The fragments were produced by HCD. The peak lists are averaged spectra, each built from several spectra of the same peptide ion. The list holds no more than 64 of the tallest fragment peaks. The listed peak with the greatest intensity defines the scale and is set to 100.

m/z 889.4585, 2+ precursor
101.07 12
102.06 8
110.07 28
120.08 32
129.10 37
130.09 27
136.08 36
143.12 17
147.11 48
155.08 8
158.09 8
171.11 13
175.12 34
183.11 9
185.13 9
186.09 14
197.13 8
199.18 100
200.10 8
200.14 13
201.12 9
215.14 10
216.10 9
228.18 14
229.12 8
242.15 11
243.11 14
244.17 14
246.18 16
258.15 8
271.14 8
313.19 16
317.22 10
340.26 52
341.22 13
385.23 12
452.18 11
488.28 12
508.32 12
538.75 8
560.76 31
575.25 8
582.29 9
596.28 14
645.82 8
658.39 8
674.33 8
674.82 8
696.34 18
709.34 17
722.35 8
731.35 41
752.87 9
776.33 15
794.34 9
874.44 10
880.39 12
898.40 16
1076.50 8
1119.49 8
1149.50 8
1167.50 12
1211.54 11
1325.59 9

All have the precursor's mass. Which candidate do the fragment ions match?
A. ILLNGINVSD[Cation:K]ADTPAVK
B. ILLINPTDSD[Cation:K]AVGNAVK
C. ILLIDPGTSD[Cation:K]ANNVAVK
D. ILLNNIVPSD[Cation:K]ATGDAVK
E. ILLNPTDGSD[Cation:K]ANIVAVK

ILLINPTDSD[Cation:K]AVGNAVK, option B.

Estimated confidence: secure, 99%
Annotation:
  129.10 y1-18
  130.09 y1-17
  147.11 y1
  199.18 a2
  243.11 int(GNA)
  246.18 y2
  271.14 int(VGN)
  317.22 y3
  340.26 b3
  341.22 int(LIN)
  488.28 y5
  658.39 y7
  794.34 y8-17
  880.39 y9-18
  898.40 y9
  1211.54 y12
  1325.59 y13